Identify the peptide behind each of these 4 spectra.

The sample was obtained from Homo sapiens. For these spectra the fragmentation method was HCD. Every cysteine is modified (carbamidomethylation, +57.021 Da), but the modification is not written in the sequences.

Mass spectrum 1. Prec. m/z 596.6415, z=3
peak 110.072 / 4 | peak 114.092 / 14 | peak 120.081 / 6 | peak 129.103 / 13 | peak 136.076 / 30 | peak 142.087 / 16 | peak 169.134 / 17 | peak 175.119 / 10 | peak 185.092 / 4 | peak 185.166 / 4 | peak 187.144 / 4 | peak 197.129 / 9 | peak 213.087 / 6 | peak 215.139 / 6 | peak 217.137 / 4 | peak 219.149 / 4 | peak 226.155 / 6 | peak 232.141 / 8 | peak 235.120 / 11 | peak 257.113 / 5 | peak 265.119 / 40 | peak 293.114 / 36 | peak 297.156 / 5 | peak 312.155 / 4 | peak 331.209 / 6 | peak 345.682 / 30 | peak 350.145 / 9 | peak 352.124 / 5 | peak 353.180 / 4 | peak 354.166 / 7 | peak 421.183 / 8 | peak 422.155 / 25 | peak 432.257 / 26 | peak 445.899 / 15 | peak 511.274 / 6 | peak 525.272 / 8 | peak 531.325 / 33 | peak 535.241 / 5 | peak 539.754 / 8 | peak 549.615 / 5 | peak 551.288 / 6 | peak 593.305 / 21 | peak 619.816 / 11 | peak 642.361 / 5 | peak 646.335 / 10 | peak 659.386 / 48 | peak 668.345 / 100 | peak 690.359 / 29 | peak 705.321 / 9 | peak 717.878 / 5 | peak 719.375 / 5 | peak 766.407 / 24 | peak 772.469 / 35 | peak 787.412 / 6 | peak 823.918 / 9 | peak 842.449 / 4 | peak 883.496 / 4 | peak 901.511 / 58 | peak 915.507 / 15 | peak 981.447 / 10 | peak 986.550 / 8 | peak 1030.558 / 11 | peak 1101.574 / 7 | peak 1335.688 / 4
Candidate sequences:
#1 [+42.0106]-VDPVPHDAPKPPGYTR 0.99
Peak annotations:
y1 +R: 175.119
y5: 593.305
y5^2: 297.156
y6 +P: 690.359
y6^2: 345.682
y8 +PK: 915.507
y9 +A: 986.550
y10 +D: 1101.574
y10^2: 551.288
y11^2 +H: 619.816
y12 +P: 1335.688
y12^2: 668.345
y13^2 +V: 717.878
y14^2 +P: 766.407
y14^3: 511.274
y15^2 +D: 823.918
y15^3: 549.615
b1 +[+42.0106]-V: 142.087
b2 +D: 257.113
b3 +P: 354.166
a1: 114.092
internal DPV: 312.155
internal PHD: 350.145
internal PHDA: 421.183
internal PHDAPK: 646.335
Imm-H: 110.072
Imm-Y: 136.076

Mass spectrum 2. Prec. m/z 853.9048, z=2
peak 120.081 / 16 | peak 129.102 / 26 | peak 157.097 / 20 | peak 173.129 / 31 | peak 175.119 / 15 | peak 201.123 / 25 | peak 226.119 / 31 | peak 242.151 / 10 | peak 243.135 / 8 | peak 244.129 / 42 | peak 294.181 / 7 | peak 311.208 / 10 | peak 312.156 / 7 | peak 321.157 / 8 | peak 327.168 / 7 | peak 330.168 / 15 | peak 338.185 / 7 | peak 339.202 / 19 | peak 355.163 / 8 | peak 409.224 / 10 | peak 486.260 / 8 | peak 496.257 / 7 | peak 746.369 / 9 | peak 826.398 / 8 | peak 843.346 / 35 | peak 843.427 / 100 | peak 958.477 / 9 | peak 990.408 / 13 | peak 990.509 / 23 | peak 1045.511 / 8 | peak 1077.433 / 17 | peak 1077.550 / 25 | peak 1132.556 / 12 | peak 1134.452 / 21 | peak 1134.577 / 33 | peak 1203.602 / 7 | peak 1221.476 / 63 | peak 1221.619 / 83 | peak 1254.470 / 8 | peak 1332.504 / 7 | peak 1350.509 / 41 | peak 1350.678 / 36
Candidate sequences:
#1 GVSLESGSFPSYSAYR 0.90
Peak annotations:
y1 +R: 175.119
y2 +Y: 338.185
y3 +A: 409.224
y4 +S: 496.257
b2 +GV: 157.097
b3 +S: 244.129
b5 +LE: 486.260
y2-NH3: 321.157
b3-H2O: 226.119
b4-H2O: 339.202
a2: 129.102
internal SLE-H2O: 312.156
internal SLE: 330.168
Imm-F: 120.081

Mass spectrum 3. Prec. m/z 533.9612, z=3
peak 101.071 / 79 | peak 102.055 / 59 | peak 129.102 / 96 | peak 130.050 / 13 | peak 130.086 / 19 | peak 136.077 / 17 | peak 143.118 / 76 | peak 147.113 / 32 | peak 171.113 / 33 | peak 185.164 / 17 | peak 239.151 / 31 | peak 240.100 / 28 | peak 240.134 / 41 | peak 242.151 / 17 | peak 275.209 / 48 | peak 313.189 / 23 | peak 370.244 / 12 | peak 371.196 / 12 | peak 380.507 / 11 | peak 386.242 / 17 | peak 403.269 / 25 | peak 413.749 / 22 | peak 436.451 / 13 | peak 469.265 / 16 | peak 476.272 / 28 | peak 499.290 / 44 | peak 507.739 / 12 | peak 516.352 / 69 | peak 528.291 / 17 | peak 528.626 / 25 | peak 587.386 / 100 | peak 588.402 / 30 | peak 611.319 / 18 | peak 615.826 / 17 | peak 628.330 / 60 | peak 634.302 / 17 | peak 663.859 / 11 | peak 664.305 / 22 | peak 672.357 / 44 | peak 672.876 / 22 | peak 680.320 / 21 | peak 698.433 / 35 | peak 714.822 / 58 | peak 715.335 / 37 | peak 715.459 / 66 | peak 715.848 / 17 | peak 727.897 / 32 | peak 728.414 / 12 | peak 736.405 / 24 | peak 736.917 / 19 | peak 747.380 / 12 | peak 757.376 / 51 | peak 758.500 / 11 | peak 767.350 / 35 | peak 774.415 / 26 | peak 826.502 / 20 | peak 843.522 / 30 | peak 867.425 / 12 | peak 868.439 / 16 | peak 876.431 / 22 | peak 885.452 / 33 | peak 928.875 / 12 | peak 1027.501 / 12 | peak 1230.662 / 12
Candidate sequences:
#1 KQLEEEQQALQKK 0.99
Peak annotations:
y1 +K: 147.113
y2 +K: 275.209
y3 +Q: 403.269
y4 +L: 516.352
y5 +A: 587.386
y6 +Q: 715.459
y10^2: 615.826
y11^2 +L: 672.357
y12^2 +Q: 736.405
b3 +KQL: 370.244
b4 +E: 499.290
b5 +E: 628.330
b6 +E: 757.376
y1-H2O: 129.102
y1-NH3: 130.086
y3-NH3: 386.242
y6-NH3: 698.433
y7-NH3^2: 413.749
y11-NH3^2: 663.859
b2-H2O: 239.151
b2-NH3: 240.134
b7-H2O: 867.425
precursor-NH3^3: 528.291
internal QL: 242.151
internal QAL: 313.189
internal QLE: 371.196
Imm-Q: 101.071
Imm-E: 102.055
precursor-NH3^3 M+1: 528.626

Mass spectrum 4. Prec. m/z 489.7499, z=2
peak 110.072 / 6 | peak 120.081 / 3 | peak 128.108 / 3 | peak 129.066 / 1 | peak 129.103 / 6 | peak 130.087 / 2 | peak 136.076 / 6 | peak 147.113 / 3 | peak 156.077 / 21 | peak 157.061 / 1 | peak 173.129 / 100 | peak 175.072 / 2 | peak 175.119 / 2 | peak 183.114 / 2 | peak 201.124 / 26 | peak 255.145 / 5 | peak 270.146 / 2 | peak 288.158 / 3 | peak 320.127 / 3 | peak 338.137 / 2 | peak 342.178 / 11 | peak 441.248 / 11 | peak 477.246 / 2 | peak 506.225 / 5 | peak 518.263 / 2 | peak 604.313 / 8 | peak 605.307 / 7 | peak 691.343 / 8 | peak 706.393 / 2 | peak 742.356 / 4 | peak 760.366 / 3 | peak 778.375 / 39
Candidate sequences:
#1 SLSSYVSVH 0.99
Peak annotations:
y1 +H: 156.077
y2 +V: 255.145
y3 +S: 342.178
y4 +V: 441.248
y5 +Y: 604.313
y6 +S: 691.343
y7 +S: 778.375
b2 +SL: 201.124
b3 +S: 288.158
y7-H2O: 760.366
b2-H2O: 183.114
b3-H2O: 270.146
a2: 173.129
internal SS-H2O: 157.061
internal SS: 175.072
internal SSY-H2O: 320.127
internal SSY: 338.137
Imm-H: 110.072
Imm-Y: 136.076